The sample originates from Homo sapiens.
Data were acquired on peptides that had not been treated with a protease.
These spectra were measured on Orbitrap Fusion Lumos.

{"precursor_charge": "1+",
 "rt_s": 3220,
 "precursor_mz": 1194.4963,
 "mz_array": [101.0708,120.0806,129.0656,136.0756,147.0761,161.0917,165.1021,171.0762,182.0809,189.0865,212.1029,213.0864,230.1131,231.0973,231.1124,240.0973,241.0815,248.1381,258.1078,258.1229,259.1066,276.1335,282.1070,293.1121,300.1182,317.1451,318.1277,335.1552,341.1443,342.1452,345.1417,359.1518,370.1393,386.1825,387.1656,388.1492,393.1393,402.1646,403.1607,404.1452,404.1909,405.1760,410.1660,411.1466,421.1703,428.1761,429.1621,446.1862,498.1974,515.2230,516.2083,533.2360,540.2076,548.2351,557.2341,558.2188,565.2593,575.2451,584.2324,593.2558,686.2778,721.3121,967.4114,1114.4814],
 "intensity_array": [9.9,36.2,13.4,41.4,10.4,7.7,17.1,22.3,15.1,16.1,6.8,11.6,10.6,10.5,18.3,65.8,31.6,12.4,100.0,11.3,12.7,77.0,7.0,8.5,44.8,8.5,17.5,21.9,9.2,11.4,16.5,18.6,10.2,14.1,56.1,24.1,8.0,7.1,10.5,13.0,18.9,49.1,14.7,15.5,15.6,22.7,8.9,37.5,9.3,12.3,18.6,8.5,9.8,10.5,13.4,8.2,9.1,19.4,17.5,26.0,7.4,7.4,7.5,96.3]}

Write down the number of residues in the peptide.
The peptide is 9 residues long.

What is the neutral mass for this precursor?
Take the m/z, subtract 1.00728, multiply what remains by 1, and you get 1193.489 Da.

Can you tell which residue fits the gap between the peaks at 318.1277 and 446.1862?
gap=128.0585; residue=glutamine (Q); residue mass=128.0586

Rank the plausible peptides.
STEQFQEYY, almost certain

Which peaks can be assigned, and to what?
immonium Q (101.0708) | immonium F (120.0806) | immonium Y (136.0756) | a2 (161.0917) | y1 (182.0809) | b2 (189.0865) | b3 (318.1277) | int. TEQ-H2O (341.1443) | y2 (345.1417) | int. TEQ (359.1518) | int. EQF-H2O (387.1656) | int. QEY-H2O (403.1607) | int. QFQ (404.1909) | int. EQF (405.1760) | int. QEY (421.1703) | b4-H2O (428.1761) | b4-NH3 (429.1621) | b4 (446.1862) | int. EQFQ (533.2360) | a5 (565.2593) | b5-H2O (575.2451) | y4-H2O (584.2324) | b5 (593.2558) | b6 (721.3121)

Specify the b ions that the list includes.
b2, b3, b4, b5 and b6.

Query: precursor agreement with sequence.
m/z (calc) = 1194.4950; error = +1.1 ppm.

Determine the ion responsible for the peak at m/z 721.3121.
m/z 721.3121 represents b6, namely the first 6 residues (STEQFQ), charge 1+.